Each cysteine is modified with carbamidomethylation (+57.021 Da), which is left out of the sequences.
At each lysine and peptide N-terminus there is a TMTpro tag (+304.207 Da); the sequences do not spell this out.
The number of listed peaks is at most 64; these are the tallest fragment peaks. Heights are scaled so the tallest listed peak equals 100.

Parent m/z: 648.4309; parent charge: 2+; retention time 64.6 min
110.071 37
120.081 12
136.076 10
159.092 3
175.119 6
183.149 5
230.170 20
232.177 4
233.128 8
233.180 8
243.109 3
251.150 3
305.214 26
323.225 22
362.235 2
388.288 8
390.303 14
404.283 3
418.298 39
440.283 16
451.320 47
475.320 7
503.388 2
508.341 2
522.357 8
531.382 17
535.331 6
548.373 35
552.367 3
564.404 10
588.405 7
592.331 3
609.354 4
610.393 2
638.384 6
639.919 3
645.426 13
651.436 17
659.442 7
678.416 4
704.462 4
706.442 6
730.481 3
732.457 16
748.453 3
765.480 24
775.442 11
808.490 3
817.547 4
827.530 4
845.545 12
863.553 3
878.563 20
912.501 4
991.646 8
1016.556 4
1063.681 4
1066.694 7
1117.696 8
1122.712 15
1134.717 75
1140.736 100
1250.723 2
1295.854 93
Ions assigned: y1 at 451.320; y2 at 564.404; y3 at 651.436; y5 at 765.480; y6 at 878.563; b1 at 418.298; b2 at 531.382; b3 at 588.405; b4 at 645.426; b5 at 732.457; b6 at 845.545; y5-NH3 at 748.453; b6-H2O at 827.530; a1 at 390.303; a2 at 503.388; a5 at 704.462; a6 at 817.547; prec-NH3++ at 639.919; prec at 1295.854; whole tag at 305.214
Best candidate: LIGGSIK (very high)
PTMs: only the fixed ones | Molecular formula: C47[13C]14H108N10[15N]4O15 | Error: +0.2 ppm | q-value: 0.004 | Protein's organism: Rattus norvegicus | Termini: one end was not made by the enzyme

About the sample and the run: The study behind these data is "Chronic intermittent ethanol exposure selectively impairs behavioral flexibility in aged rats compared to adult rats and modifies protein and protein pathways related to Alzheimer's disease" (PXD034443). The sample was obtained from Rattus norvegicus. Sample details: material: hippocampus; time: young adult (8 weeks old at start); tmt mix: ethanol gavage and water gavage rats; fraction: 21. Digestion: trypsin. Spectra from Q Exactive HF.